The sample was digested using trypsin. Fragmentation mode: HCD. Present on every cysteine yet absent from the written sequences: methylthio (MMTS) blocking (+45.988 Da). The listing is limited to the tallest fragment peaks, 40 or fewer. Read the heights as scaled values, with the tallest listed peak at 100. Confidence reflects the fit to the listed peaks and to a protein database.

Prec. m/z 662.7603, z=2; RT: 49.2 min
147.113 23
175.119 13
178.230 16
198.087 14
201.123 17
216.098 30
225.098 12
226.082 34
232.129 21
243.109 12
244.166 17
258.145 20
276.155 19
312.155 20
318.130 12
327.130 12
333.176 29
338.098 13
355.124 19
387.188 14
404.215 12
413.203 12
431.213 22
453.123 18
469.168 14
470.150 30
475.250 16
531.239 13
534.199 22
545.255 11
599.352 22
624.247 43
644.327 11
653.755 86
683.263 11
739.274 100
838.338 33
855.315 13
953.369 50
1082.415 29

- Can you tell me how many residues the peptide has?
  Its length is 11 residues.

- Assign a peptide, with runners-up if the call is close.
  QNEDVDCAQEK [very high, 99%]

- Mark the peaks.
  147.11 = y1, 276.16 = y2, 404.22 = y3, 475.25 = y4, 624.25 = y5, 739.27 = y6, 838.34 = y7, 953.37 = y8, 1082.42 = y9, 243.11 = b2, 258.15 = y2-H2O, 387.19 = y3-NH3, 225.10 = b2-H2O, 226.08 = b2-NH3, 355.12 = b3-NH3, 469.17 = b4-H2O, 470.15 = b4-NH3, 683.26 = b6-H2O, 653.76 = precursor-H2O++

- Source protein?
  CCR4-NOT transcription complex subunit 8 (Cnot8, Q9D8X5), residues 270 to 280.